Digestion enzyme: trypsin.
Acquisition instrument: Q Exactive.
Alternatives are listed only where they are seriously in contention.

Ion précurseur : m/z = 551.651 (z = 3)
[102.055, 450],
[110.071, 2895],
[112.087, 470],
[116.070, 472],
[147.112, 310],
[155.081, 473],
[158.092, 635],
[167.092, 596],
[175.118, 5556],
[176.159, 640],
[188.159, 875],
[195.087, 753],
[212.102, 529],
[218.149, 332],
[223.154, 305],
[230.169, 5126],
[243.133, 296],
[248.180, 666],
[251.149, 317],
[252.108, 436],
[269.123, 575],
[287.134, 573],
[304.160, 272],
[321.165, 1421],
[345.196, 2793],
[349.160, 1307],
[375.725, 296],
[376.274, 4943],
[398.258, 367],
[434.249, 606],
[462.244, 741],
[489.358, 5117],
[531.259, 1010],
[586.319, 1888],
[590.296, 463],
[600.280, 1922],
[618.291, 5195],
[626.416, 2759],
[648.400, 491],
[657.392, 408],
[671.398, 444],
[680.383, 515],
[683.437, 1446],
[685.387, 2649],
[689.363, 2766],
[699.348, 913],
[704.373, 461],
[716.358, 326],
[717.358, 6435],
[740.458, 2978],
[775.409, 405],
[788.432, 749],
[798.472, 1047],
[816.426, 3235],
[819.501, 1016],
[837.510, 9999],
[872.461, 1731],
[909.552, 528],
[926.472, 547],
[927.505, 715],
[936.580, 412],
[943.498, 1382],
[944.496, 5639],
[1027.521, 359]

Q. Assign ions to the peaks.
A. 102.06 = imm(E) | 110.07 = imm(H) | 155.08 = internal-PG | 167.09 = internal-GH-CO | 195.09 = internal-GH | 212.10 = internal-PGG | 223.15 = internal-HL-CO | 230.17 = cleaved tag | 251.15 = internal-HL | 252.11 = internal-GGH | 345.20 = b1 | 349.16 = internal-PGGH | 376.27 = y1 | 462.24 = internal-PGGHL | 489.36 = y2 | 531.26 = b3 | 590.30 = a4 | 600.28 = b4-H2O | 618.29 = b4 | 626.42 = y3 | 683.44 = y4 | 689.36 = a5 | 699.35 = b5-H2O | 717.36 = b5 | 740.46 = y5 | 788.43 = a6 | 816.43 = b6 | 837.51 = y6 | 936.58 = y7 | 1027.52 = b9

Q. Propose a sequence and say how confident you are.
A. [+229.1629]-N[+0.9840]GESVVPGGHLK[+229.1629] (confidence 0.99)